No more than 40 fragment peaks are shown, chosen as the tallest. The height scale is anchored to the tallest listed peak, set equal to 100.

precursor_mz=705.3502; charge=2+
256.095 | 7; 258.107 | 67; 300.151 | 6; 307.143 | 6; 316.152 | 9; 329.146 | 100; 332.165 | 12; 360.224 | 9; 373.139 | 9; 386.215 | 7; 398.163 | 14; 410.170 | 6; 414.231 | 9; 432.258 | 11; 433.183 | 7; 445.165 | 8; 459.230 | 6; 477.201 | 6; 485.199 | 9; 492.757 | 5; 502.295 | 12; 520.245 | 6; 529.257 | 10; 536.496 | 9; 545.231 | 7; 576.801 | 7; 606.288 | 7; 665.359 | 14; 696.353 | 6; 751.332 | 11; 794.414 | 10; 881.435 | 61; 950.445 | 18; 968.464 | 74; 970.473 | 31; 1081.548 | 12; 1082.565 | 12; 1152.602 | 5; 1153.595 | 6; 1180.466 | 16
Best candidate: DAAAISSEYAAAAAK [secure]
Modified residues: none
Theoretical neutral mass: 1408.6834 Da
Mass error: +1.7 ppm
Share of listed intensity explained: 65%
Bond coverage: 8 of 14
Protein match: Nickel-cobalt-cadmium resistance protein NccB (CCNA_02807, A0A0H3CAR8)
Residues: 150-164
Protein's organism: Caulobacter vibrioides
Peaks accounted for:
m/z 329.146: b4
m/z 968.464: y10
m/z 258.107: b3
m/z 881.435: y9
m/z 950.445: y10-18
m/z 665.359: y7
m/z 502.295: y6
m/z 1081.548: y11
m/z 529.257: b6
m/z 794.414: y8
m/z 360.224: y4
m/z 414.231: y5-17
m/z 576.801: y12^2+
m/z 696.353: precursor-18^2+
m/z 1153.595: y12 isotope
m/z 1152.602: y12

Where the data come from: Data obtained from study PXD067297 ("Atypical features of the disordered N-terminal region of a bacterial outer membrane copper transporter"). The sample under study is from Caulobacter vibrioides NA1000. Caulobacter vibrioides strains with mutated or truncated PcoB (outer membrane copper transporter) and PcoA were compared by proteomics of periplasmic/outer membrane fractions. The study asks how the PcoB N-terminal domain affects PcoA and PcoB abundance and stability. Sample conditions: strain: NA1000; medium: PYE. Protease: trypsin. Acquired on timsTOF Pro.